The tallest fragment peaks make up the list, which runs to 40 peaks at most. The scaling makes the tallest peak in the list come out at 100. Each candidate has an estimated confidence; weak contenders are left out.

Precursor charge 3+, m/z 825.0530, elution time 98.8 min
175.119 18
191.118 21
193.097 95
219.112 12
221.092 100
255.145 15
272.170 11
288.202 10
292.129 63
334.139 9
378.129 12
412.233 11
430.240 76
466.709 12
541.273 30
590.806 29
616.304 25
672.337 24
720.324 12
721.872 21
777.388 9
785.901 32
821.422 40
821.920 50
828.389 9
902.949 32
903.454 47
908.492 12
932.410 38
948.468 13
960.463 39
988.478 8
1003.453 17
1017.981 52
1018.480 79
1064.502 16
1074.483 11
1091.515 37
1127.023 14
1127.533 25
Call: GYAFDDYAQVYVPRPDADGTPR (prob. 0.99)
Formula: C111H157N29O36
Share of listed intensity explained: 89%
From protein: Phosphonate monoester hydrolase, putative (SPOA0390, Q5LKJ1)
Peak annotations: 221.092: b(2); 193.097: a(2); 1018.480: y(18)^2+i; 430.240: y(4); 292.129: b(3); 1017.981: y(18)^2; 821.920: y(15)^2+i; 903.454: y(16)^2+i; 821.422: y(15)^2; 960.463: y(17)^2; 1091.515: y(19)^2; 902.949: y(16)^2; 785.901: y(14)^2; 541.273: y(10)^2; 590.806: y(11)^2; 616.304: y(6); 1127.533: y(20)^2+i; 672.337: y(12)^2; 191.118: internal-AF-28; 721.872: y(13)^2; 175.119: y(1); 1064.502: y(10)-17; 255.145: y(2)-17; 1127.023: y(20)^2; 219.112: internal-AF; 378.129: internal-FDD; 412.233: y(4)-18; 272.170: y(2); 334.139: internal-AFD; 777.388: y(14)-17^2; 828.389: y(8)

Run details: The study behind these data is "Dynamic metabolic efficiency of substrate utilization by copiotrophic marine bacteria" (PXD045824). The study's record names Alteromonas macleodii and Ruegeria pomeroyi DSS-3. Conditions of this sample: strain: DSS-3; material: cells; medium: acetate. The peptides result from digestion with trypsin. Instrument used: Orbitrap Fusion.